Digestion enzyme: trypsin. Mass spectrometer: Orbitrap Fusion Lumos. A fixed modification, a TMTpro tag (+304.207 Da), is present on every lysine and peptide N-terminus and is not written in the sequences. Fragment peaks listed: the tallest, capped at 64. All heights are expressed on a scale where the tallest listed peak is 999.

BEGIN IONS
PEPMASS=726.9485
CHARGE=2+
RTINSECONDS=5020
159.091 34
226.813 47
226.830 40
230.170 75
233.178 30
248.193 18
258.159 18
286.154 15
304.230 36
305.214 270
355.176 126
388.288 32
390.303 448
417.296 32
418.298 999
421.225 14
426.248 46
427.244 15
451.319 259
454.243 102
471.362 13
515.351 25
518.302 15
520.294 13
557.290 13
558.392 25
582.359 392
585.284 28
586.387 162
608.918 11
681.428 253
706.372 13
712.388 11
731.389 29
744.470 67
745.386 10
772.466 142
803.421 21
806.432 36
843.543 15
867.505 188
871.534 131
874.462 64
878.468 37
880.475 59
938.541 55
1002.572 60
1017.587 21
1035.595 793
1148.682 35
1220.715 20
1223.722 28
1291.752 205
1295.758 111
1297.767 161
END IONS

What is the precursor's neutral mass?
In daltons, 1451.882, from (m/z − 1.00728) × 2.

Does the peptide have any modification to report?
None.

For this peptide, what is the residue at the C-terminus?
Lysine, i.e. K.

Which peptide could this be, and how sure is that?
1) LPAWVMK	99%

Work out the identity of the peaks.
imm W: 159.091
internal WV-CO: 258.159
internal WV: 286.154
whole tag: 305.214
internal PAW: 355.176
a1: 390.303
b1: 418.298
y1: 451.319
internal PAWV: 454.243
b2: 515.351
y6++: 518.302
a3: 558.392
y2: 582.359
internal PAWVM: 585.284
b3: 586.387
y3: 681.428
a4: 744.470
b4: 772.466
a5: 843.543
y4: 867.505
b5: 871.534
y5: 938.541
b6: 1002.572
y6: 1035.595

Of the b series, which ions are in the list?
b1, b2, b3, b4, b5 and b6.

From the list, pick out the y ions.
y1, y2, y3, y4, y5 and y6.

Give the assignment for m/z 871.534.
m/z 871.534 corresponds to b5, i.e. the first 5 residues (LPAWV), charge 1+.

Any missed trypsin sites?
Missed sites: 0.